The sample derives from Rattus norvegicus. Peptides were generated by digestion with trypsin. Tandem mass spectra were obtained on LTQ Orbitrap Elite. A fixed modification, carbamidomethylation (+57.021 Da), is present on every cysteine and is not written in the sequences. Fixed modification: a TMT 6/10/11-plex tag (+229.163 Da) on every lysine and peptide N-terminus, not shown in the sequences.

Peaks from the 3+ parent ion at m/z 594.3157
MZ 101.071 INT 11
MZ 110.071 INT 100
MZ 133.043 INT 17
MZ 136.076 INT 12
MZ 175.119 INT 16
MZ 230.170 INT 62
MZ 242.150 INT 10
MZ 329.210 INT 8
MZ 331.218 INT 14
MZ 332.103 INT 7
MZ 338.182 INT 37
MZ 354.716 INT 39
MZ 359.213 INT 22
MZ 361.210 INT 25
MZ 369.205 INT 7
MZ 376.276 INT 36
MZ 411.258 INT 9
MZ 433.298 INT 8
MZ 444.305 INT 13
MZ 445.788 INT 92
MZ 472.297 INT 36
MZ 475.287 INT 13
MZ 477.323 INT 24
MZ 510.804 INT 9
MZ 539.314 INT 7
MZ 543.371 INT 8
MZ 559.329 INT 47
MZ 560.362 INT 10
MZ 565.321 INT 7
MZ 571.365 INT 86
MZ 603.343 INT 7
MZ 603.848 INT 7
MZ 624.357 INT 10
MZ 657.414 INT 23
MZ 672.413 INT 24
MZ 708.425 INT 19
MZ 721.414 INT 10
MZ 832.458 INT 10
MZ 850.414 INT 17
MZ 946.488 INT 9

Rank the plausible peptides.
TIDLCNNPM[+15.9949]TK
Certainty: 0.99

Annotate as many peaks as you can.
230.170,tag ion
559.329,b3
376.276,y1
361.210,y4^2
477.323,y2
672.413,b4
657.414,y4-CH4SO
133.043,C(cam) immonium
331.218,b1
444.305,b2
560.362,y3-CH4SO
624.357,y3
721.414,y4
946.488,b6
329.210,y4-CH4SO^2

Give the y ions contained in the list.
y1, y2, y3 and y4.

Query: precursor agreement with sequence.
The error is -0.7 ppm relative to the theoretical m/z of 594.3161.

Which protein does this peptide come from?
UDP-glucose:glycoprotein glucosyltransferase 1 (Uggt1, Q9JLA3), residues 1489 to 1499; the same sequence is also encoded elsewhere (other genes: 1).